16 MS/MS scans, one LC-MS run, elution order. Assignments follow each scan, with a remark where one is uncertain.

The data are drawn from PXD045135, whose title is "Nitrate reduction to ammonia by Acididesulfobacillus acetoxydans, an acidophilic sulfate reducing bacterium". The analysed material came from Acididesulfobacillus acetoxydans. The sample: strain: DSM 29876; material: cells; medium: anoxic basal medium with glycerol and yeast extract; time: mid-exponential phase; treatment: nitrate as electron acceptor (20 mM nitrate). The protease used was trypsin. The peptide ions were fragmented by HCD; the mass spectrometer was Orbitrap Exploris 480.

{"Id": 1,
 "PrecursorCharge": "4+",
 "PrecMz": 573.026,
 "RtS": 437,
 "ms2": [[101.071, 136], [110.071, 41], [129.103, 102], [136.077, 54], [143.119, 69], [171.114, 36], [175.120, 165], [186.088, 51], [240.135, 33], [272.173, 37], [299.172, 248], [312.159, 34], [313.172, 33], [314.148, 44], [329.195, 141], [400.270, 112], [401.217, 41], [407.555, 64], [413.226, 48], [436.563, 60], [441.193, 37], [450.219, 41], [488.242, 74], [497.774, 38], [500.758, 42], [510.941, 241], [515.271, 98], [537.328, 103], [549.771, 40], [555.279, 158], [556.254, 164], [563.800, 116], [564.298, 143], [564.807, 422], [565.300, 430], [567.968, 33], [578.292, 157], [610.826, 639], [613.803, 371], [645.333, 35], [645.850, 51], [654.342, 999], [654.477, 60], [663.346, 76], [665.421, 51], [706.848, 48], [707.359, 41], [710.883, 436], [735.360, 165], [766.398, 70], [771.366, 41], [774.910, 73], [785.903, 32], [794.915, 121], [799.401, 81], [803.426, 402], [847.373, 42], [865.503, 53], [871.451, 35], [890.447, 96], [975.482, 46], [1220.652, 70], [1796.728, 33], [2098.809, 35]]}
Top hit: YGGAAGAGSGAGSVAGSADRQQTHR
Certainty: fairly confident, 90%
Formula: C91H145N35O35
Monoisotopic mass: 2288.0642 Da
Backbone bonds with an ion: 9 of 24
Source protein: DNA polymerase I (polA, A0A8S0WPX1)
Peak assignments:
- 101.071: imm(Q)
- 110.071: imm(H)
- 136.077: imm(Y)
- 175.120: y(1)
- 186.088: GGA internal
- 413.226: y(3)
- 549.771: y(9)²⁺
- 578.292: y(10)²⁺
- 613.803: y(11)²⁺
- 654.342: y(12)-H2O²⁺
- 663.346: y(12)²⁺
- 706.848: y(13)²⁺
- 735.360: y(14)²⁺
- 799.401: y(16)²⁺

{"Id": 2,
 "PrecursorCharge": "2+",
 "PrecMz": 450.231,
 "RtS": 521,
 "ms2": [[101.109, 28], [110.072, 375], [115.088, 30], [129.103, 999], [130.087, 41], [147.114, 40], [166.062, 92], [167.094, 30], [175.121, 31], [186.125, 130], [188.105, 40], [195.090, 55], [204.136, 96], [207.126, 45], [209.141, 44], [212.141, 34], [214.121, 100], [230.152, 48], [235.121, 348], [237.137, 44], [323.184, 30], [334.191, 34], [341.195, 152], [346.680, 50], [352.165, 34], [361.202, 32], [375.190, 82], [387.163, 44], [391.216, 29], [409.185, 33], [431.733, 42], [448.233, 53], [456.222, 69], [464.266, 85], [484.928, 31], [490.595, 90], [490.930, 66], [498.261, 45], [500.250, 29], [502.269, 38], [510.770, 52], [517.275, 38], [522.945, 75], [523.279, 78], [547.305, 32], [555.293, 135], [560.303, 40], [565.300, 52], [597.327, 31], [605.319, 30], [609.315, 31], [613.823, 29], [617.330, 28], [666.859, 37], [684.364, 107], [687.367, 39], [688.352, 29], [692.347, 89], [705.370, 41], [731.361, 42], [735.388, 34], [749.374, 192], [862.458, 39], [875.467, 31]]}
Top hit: NTSVHWR
Certainty: fairly confident, 90%
Formula: C39H58N14O11
Monoisotopic mass: 898.4409 Da
Backbone bonds with an ion: 5 of 6
Source protein: Large ribosomal subunit assembly factor BipA (bipA, A0A8S0W8M9)
Peak assignments:
- 110.072: imm(H)
- 175.121: y(1)
- 188.105: a(2)
- 361.202: y(2)
- 498.261: y(3)
- 597.327: y(4)
- 684.364: y(5)
Apparently also in the isolation window: TKPHVNVGTIGHVDHGK [z=4] - y(1) 147.114, y(2) 204.136, b(2) 230.152, y(3) 341.195, y(4) 456.222, b(4) 464.266, y(5) 555.293, y(7) 749.374, y(8) 862.458

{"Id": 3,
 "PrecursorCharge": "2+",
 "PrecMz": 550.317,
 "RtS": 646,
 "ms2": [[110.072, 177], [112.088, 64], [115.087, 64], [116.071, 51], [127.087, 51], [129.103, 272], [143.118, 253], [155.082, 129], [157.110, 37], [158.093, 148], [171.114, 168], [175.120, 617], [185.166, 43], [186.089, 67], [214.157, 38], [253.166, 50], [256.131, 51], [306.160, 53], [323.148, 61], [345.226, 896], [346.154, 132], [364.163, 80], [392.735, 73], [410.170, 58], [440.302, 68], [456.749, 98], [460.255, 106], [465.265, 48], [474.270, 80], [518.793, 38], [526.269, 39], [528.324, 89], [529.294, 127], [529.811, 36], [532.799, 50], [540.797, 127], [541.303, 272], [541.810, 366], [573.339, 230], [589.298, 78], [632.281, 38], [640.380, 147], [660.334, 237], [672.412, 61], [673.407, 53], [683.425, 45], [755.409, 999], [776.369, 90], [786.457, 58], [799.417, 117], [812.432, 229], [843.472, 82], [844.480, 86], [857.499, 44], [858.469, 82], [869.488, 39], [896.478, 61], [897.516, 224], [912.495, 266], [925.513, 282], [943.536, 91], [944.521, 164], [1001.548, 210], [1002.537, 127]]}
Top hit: AVLRAEDGLR
Certainty: confident, 99%
Formula: C46H82N16O15
Monoisotopic mass: 1098.6146 Da
Backbone bonds with an ion: 7 of 9
Source protein: Phosphate acetyltransferase (DEACI_0827, A0A8S0WQP3)
Peak assignments:
- 112.088: imm(R-NH3)
- 143.118: a(2)
- 157.110: y(1)-H2O
- 158.093: y(1)-NH3
- 171.114: b(2)
- 175.120: y(1)
- 345.226: y(3)
- 440.302: b(4)
- 456.749: y(8)-NH3²⁺
- 460.255: y(4)
- 465.265: y(8)²⁺
- 541.810: prec-NH3²⁺
- 589.298: y(5)
- 640.380: b(6)
- 660.334: y(6)
- 755.409: b(7)
- 799.417: y(7)-NH3
- 812.432: b(8)
- 897.516: a(9)
- 912.495: y(8)-NH3
- 925.513: b(9)

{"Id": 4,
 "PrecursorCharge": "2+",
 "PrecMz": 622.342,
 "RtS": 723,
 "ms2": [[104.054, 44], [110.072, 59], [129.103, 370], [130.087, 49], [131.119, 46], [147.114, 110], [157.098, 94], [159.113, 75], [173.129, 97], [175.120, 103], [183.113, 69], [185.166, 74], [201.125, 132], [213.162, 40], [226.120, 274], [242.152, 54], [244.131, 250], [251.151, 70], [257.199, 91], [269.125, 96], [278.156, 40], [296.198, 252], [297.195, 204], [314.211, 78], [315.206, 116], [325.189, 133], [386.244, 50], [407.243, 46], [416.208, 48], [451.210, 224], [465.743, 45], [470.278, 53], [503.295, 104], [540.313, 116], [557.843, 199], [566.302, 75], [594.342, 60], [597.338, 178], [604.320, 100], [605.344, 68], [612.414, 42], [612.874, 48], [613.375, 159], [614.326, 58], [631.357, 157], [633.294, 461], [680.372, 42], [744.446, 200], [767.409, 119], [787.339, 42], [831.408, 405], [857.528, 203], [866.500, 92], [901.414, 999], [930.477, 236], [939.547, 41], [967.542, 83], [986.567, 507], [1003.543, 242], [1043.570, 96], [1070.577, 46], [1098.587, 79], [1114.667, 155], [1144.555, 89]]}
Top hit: VTIVSM(+15.99)GPPQAK
Certainty: confident, 98%
Formula: C54H94N14O17S
Monoisotopic mass: 1242.6642 Da
Backbone bonds with an ion: 6 of 11
Source protein: Electron transfer flavoprotein small subunit (DEACI_2541, A0A8S0WZA0)
Peak assignments:
- 104.054: imm(M)
- 129.103: y(1)-H2O
- 130.087: y(1)-NH3
- 147.114: y(1)
- 173.129: a(2)
- 183.113: b(2)-H2O
- 201.125: b(2)
- 296.198: b(3)-H2O
- 314.211: b(3)
- 416.208: y(8)²⁺
- 465.743: y(9)²⁺
- 540.313: y(5)
- 597.338: y(6)
- 767.409: y(8)-CH4SO
- 831.408: y(8)
- 930.477: y(9)
- 1043.570: y(10)
Apparently also in the isolation window: KKELLQSLQR [z=2] - y(1) 175.120, b(2) 257.199, b(3) 386.244, y(4) 503.295, b(5) 612.414, y(5) 631.357, y(6) 744.446, y(7) 857.528, y(8) 986.567, y(9) 1114.667

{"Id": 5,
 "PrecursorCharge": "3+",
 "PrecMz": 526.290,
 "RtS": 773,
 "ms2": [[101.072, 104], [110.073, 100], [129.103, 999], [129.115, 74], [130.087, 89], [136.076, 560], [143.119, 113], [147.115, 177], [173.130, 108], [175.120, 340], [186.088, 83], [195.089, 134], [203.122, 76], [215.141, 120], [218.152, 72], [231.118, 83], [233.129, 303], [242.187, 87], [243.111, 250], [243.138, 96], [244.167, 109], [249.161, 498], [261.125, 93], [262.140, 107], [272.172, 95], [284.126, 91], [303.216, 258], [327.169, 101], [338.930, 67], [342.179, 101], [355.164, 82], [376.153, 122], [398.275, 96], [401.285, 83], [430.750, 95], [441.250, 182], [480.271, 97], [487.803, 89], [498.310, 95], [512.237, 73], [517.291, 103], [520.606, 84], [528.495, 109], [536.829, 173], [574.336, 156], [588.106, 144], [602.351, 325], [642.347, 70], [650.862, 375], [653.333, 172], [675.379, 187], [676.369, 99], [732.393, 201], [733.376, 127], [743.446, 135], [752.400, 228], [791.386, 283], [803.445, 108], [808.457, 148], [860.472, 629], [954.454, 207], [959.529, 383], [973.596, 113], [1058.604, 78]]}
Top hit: LYGGQVVGQTGVDKR
Certainty: confident, 99%
Formula: C68H113N21O22
Monoisotopic mass: 1575.8369 Da
Backbone bonds with an ion: 10 of 14
Source protein: Coenzyme A disulfide reductase (DEACI_2816, A0A8S0Y3U5)
Peak assignments:
- 101.072: imm(Q)
- 129.115: imm(R)
- 136.076: imm(Y)
- 175.120: y(1)
- 243.111: GGQ internal
- 249.161: a(2)
- 303.216: y(2)
- 342.179: GGQV internal
- 480.271: y(9)²⁺
- 520.606: prec-NH3³⁺
- 574.336: y(5)
- 642.347: y(13)-NH3²⁺
- 650.862: y(13)²⁺
- 675.379: y(6)
- 732.393: y(14)²⁺
- 803.445: y(7)
- 860.472: y(8)
- 959.529: y(9)
- 1058.604: y(10)

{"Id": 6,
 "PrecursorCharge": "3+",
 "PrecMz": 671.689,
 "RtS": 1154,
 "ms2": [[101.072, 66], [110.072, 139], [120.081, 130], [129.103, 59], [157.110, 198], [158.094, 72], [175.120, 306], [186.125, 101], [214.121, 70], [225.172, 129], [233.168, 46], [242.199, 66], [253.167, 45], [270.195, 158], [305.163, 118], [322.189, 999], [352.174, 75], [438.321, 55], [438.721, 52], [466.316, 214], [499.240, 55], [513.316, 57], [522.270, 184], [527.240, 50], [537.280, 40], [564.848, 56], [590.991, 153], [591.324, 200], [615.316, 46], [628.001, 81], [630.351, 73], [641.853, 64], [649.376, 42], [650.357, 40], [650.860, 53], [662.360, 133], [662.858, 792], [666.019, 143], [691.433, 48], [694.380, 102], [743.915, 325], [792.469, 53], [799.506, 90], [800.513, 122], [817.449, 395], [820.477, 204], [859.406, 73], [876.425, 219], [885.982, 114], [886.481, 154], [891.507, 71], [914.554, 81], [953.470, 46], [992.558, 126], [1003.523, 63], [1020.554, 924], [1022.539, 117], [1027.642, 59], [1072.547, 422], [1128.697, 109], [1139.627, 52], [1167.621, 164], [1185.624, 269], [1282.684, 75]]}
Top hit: GGQHFVQGYLQREPQIR
Certainty: fairly confident, 90%
Formula: C89H137N29O25
Monoisotopic mass: 2012.0340 Da
Backbone bonds with an ion: 7 of 16
Source protein: Adenylate cyclase (DEACI_1410, A0A8S0WFI8)
Peak assignments:
- 101.072: imm(Q)
- 110.072: imm(H)
- 120.081: imm(F)
- 157.110: y(1)-H2O
- 158.094: y(1)-NH3
- 175.120: y(1)
- 513.316: y(4)
- 527.240: b(5)
- 590.991: y(14)³⁺
- 591.324: y(14)³⁺ iso1
- 630.351: y(10)²⁺
- 666.019: prec-NH3³⁺
- 694.380: y(11)²⁺
- 743.915: y(12)²⁺
- 817.449: y(13)²⁺
- 885.982: y(14)²⁺
- 886.481: y(14)²⁺ iso1
Apparently also in the isolation window: RLPVPQEAEFR [z=2] - b(2) 270.195, y(2) 322.189, b(4) 466.316, y(4) 522.270, b(6) 691.433, b(7) 820.477, y(7) 876.425, b(8) 891.507, b(9) 1020.554, y(9) 1072.547, b(10) 1167.621

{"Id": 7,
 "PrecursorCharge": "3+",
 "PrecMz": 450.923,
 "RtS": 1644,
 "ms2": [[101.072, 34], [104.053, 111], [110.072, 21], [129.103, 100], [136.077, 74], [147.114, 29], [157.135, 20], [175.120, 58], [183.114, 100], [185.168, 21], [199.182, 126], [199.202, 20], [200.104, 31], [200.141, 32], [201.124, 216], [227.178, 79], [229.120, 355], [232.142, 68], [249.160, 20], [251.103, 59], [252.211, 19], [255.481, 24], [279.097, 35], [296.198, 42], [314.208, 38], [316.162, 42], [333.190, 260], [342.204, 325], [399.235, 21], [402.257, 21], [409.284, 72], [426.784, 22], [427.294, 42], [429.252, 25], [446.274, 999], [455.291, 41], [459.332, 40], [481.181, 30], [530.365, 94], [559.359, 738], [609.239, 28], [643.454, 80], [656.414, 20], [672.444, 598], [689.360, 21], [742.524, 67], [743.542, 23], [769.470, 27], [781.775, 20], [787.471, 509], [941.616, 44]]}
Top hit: MDYAQVLALAKK
Certainty: fairly confident, 90%
Formula: C61H103N15O17S
Monoisotopic mass: 1349.7377 Da
Backbone bonds with an ion: 7 of 11
Source protein: M20/DapE protein YgeY (DEACI_0290, A0A8S0W5B2)
Peak assignments:
- 101.072: imm(Q)
- 104.053: imm(M)
- 129.103: y(1)-H2O
- 136.077: imm(Y)
- 147.114: y(1)
- 459.332: y(4)
- 481.181: b(4)
- 530.365: y(5)
- 609.239: b(5)
- 643.454: y(6)
- 742.524: y(7)
- 941.616: y(9)
Apparently also in the isolation window: LDLLLTGR [z=2] - y(1) 175.120, b(2) 229.120, y(2) 232.142, y(3) 333.190, b(3) 342.204, y(4) 446.274, b(4) 455.291, y(5) 559.359, y(6) 672.444, y(7) 787.471

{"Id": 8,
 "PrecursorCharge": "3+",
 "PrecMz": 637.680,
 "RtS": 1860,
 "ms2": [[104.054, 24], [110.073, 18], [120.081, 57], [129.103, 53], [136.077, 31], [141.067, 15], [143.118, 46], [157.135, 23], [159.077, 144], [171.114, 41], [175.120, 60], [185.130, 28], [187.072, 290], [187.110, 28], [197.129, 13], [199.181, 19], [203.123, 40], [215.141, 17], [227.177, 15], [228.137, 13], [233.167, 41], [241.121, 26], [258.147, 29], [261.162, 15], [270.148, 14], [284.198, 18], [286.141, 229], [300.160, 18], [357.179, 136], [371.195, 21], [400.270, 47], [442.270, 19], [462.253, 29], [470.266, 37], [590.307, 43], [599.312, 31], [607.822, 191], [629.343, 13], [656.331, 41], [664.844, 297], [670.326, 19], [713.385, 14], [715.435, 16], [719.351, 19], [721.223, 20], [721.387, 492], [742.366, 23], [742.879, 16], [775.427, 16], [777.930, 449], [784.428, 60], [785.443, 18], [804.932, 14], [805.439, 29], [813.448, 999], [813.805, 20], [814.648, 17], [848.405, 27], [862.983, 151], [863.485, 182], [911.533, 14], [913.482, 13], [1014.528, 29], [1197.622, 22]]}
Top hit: DAVALLNPLREEQGVMR
Certainty: confident, 99%
Formula: C81H139N25O26S
Monoisotopic mass: 1910.0044 Da
Backbone bonds with an ion: 11 of 16
Source protein: Phenylalanine--tRNA ligase beta subunit (pheT, A0A8S0WEA0)
Peak assignments:
- 104.054: imm(M)
- 143.118: AV-CO internal
- 157.135: AL-CO internal
- 159.077: a(2)
- 171.114: AV internal
- 175.120: y(1)
- 185.130: AL internal
- 187.072: b(2)
- 199.181: LL-CO internal
- 227.177: LL internal
- 228.137: LN internal
- 258.147: a(3)
- 284.198: VAL internal
- 286.141: b(3)
- 357.179: b(4)
- 442.270: a(5)
- 462.253: y(4)
- 470.266: b(5)
- 590.307: y(5)
- 599.312: y(10)-NH3²⁺
- 607.822: y(10)²⁺
- 656.331: y(11)-NH3²⁺
- 664.844: y(11)²⁺
- 719.351: y(6)
- 721.387: y(12)²⁺
- 777.930: y(13)²⁺
- 804.932: y(14)-NH3²⁺
- 813.448: y(14)²⁺
- 848.405: y(7)
- 862.983: y(15)²⁺
- 863.485: y(15)²⁺ iso1
- 1197.622: y(10)-NH3

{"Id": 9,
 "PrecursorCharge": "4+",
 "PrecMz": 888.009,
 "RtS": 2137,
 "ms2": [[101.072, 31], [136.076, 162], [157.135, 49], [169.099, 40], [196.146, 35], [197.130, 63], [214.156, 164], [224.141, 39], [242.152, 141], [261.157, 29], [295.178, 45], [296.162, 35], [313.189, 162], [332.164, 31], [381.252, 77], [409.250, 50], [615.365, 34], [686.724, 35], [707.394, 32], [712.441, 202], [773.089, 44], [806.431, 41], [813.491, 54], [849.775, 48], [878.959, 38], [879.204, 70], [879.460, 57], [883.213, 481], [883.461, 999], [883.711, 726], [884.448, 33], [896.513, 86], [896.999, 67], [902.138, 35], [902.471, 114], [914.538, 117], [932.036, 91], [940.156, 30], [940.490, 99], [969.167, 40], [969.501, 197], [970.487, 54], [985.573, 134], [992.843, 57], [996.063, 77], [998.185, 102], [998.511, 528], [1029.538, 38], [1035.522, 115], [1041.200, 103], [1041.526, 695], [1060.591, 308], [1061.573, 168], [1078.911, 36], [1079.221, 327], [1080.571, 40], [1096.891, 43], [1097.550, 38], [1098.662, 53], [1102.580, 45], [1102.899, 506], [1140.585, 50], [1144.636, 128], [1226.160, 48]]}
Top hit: ATALGNKPLAYILGHATVAQEPAYIATTPGLAINK
Certainty: fairly confident, 90%
Formula: C162H262N42O47
Monoisotopic mass: 3547.9403 Da
Backbone bonds with an ion: 11 of 34
Source protein: Acetyl-CoA acetyltransferase (DEACI_1115, A0A8S0WEZ2)
Peak assignments:
- 101.072: imm(Q)
- 136.076: imm(Y)
- 261.157: y(2)
- 707.394: b(21)³⁺
- 712.441: y(7)
- 813.491: y(8)
- 896.513: b(18)²⁺
- 914.538: y(9)
- 932.036: b(19)²⁺
- 985.573: y(10)
- 996.063: b(20)²⁺
- 1060.591: b(21)²⁺
- 1098.662: y(11)
- 1144.636: b(23)²⁺
- 1226.160: b(24)²⁺

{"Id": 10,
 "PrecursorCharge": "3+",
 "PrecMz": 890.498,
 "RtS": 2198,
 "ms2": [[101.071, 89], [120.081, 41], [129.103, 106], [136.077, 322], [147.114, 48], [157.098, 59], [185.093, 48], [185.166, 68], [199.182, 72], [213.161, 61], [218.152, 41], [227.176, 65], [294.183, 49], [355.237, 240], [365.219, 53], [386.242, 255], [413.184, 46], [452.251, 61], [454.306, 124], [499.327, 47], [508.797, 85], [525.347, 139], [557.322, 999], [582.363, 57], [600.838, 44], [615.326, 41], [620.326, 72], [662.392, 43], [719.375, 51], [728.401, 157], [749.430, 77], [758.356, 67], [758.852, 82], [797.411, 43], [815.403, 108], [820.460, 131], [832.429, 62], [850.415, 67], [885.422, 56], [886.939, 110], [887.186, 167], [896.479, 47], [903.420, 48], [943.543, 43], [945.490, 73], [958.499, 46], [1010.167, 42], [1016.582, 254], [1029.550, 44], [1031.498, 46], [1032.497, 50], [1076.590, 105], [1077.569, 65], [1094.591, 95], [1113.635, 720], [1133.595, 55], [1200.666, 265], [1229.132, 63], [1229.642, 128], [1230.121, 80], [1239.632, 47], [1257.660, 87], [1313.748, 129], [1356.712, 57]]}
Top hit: LIQVAGPAGEGTYVLSPPVASYLPAAK
Certainty: confident, 99%
Formula: C124H197N29O36
Monoisotopic mass: 2668.4476 Da
Backbone bonds with an ion: 18 of 26
Source protein: Leu/Ile/Val-binding protein family signature (DEACI_1620, A0A8S0XWE0)
Peak assignments:
- 101.071: imm(Q)
- 129.103: y(1)-H2O
- 136.077: imm(Y)
- 147.114: y(1)
- 157.098: SP-CO internal
- 185.093: SP internal
- 185.166: VL-CO internal
- 199.182: a(2)
- 213.161: VL internal
- 218.152: y(2)
- 227.176: b(2)
- 294.183: PPV internal
- 355.237: b(3)
- 365.219: PPVA internal
- 386.242: y(4)
- 452.251: PPVAS internal
- 454.306: b(4)
- 499.327: y(5)
- 508.797: y(10)²⁺
- 525.347: b(5)
- 557.322: y(11)²⁺
- 582.363: b(6)
- 600.838: y(12)²⁺
- 662.392: y(6)
- 749.430: y(7)
- 820.460: y(8)
- 1016.582: y(10)
- 1076.590: b(12)-H2O
- 1077.569: b(12)-NH3
- 1094.591: b(12)
- 1113.635: y(11)
- 1200.666: y(12)
- 1239.632: b(13)-H2O
- 1257.660: b(13)
- 1313.748: y(13)
- 1356.712: b(14)

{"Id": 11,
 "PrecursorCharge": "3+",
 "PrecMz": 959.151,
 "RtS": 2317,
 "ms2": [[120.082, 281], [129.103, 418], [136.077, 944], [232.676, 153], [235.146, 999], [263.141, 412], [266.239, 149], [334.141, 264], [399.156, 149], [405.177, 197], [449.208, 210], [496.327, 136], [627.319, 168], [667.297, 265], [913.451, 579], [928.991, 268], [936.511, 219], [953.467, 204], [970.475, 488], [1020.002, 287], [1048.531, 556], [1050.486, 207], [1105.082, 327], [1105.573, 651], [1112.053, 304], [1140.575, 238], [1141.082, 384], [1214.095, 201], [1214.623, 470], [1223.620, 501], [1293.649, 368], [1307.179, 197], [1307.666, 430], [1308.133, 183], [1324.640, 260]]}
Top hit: YVGEFALGVNPYIQTPMKDTLFDEK
Certainty: fairly confident, 90%
Formula: C133H199N29O40S
Monoisotopic mass: 2874.4150 Da
Backbone bonds with an ion: 10 of 24
Source protein: Peptidase M29 aminopeptidase II (DEACI_1959, A0A8S0W925)
Peak assignments:
- 120.082: imm(F)
- 129.103: y(1)-H2O
- 136.077: imm(Y)
- 235.146: a(2)
- 263.141: b(2)
- 334.141: GEF internal
- 405.177: GEFA internal
- 449.208: b(4)
- 667.297: b(6)
- 913.451: y(15)²⁺
- 953.467: prec-NH3³⁺
- 970.475: y(16)²⁺
- 1020.002: y(17)²⁺
- 1048.531: y(18)²⁺
- 1105.082: y(19)²⁺
- 1140.575: y(20)²⁺
- 1141.082: y(20)²⁺ iso1
- 1214.095: y(21)²⁺
- 1223.620: y(10)
- 1324.640: y(11)

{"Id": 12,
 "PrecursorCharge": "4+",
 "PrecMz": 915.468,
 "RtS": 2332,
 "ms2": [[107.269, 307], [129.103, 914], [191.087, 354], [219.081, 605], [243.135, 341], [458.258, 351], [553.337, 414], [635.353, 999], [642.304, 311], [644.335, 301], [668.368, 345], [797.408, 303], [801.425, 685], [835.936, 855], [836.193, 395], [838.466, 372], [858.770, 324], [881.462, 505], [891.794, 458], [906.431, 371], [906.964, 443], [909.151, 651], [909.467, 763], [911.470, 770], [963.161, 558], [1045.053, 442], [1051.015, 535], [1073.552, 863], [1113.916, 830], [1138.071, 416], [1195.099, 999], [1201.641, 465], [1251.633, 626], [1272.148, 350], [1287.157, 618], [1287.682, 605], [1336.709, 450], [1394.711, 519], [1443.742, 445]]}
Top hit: SMTPGSVIVDVAIDQGGSIATIDRVTTHSDPVYTR
Certainty: fairly confident, 90%
Formula: C156H256N44O55S
Monoisotopic mass: 3657.8308 Da
Backbone bonds with an ion: 9 of 34
Source protein: Alanine dehydrogenase (DEACI_2540, A0A8S0WGR0)
Peak assignments:
- 191.087: a(2)
- 219.081: b(2)
- 553.337: PGSVIV internal
- 635.353: y(5)
- 1045.053: y(19)²⁺
- 1073.552: y(20)²⁺
- 1113.916: y(32)³⁺
- 1195.099: y(22)²⁺
- 1251.633: y(23)²⁺
- 1287.157: y(24)²⁺
- 1443.742: y(27)²⁺

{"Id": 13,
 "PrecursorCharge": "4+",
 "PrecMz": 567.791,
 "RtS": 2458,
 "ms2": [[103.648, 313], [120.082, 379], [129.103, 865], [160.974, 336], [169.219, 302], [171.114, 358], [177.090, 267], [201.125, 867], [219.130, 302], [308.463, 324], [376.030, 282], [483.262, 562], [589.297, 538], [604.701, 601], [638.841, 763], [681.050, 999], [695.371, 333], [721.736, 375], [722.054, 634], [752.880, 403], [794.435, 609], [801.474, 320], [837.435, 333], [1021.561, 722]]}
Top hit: MHPVDLADIVENLSHHERR
Certainty: tentative, 60%
Peak assignments:
- 589.297: y(9)²⁺
- 638.841: y(10)²⁺
- 695.371: y(11)²⁺
- 752.880: y(12)²⁺

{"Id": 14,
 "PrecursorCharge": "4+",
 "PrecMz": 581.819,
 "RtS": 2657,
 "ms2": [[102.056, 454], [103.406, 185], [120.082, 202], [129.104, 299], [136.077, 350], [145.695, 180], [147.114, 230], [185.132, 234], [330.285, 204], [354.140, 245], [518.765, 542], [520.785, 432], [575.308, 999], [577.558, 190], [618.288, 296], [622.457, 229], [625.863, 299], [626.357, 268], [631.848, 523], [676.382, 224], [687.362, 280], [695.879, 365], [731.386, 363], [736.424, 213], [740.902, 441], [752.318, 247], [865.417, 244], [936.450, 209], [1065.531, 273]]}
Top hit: TGGKPSRWGLPLTELLSEHVF
Certainty: fairly confident, 90%
Formula: C107H166N28O30
Monoisotopic mass: 2323.2325 Da
Backbone bonds with an ion: 7 of 20
Source protein: FAD-dependent pyridine nucleotide-disulfide oxidoreductase (DEACI_0789, A0A8S0WHM5)
Peak assignments:
- 102.056: imm(E)
- 120.082: imm(F)
- 354.140: SEH internal
- 520.785: b(10)²⁺
- 577.558: prec-NH3⁴⁺
- 618.288: y(5)
- 625.863: b(12)²⁺
- 676.382: b(13)²⁺
- 687.362: b(19)³⁺
- 731.386: y(6)
- 740.902: b(14)²⁺

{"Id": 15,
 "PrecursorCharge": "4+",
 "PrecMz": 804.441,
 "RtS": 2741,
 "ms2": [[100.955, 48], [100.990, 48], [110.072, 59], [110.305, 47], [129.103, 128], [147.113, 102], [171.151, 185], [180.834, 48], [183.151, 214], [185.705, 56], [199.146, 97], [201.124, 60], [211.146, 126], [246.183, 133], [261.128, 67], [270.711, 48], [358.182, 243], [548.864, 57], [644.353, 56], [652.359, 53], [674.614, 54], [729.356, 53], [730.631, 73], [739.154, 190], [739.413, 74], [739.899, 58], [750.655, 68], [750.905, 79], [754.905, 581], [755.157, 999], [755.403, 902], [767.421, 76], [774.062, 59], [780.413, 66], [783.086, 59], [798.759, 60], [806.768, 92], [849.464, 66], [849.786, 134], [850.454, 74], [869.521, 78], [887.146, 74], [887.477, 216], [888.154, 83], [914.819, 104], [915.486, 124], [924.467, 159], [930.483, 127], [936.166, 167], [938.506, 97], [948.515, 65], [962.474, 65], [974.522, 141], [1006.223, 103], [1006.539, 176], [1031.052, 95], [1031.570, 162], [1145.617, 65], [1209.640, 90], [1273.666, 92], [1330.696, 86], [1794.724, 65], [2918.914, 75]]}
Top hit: VVPLM(+15.99)IEENILAEAERVAQSHNGPILEVK
Certainty: fairly confident, 90%
Formula: C141H236N38O45S
Monoisotopic mass: 3213.7067 Da
Backbone bonds with an ion: 9 of 28
Source protein: Molybdopterin molybdenumtransferase (DEACI_2566, A0A8S0Y3B0)
Peak assignments:
- 110.072: imm(H)
- 129.103: y(1)-H2O
- 147.113: y(1)
- 171.151: a(2)
- 199.146: b(2)
- 246.183: y(2)
- 754.905: y(27)⁴⁺
- 755.157: y(27)⁴⁺ iso1
- 755.403: y(27)⁴⁺ iso2
- 849.464: y(23)³⁺
- 869.521: y(8)
- 887.146: y(24)³⁺
- 887.477: y(24)³⁺ iso1
- 930.483: y(17)-NH3²⁺
- 936.166: y(25)³⁺
- 974.522: y(18)²⁺
- 1031.052: y(19)²⁺
- 1273.666: y(23)²⁺

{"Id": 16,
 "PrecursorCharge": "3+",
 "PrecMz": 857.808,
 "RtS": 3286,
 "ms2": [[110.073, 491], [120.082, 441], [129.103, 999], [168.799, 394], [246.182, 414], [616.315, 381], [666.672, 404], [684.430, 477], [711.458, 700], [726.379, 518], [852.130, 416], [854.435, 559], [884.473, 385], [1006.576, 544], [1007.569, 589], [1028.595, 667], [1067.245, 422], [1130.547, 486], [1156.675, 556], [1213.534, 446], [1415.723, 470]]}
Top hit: TGRDPVEVFETALKNVMPVLEVK
Certainty: fairly confident, 90%
Formula: C115H191N29O35S
Monoisotopic mass: 2570.3778 Da
Backbone bonds with an ion: 6 of 22
Source protein: Small ribosomal subunit protein uS7 (rpsG, A0A8S0XVA0)
Peak assignments:
- 120.082: imm(F)
- 129.103: y(1)-H2O
- 246.182: y(2)
- 684.430: y(6)
- 852.130: prec-NH3³⁺
- 854.435: b(8)
- 1028.595: y(9)
- 1130.547: b(10)
- 1156.675: y(10)
- 1415.723: b(13)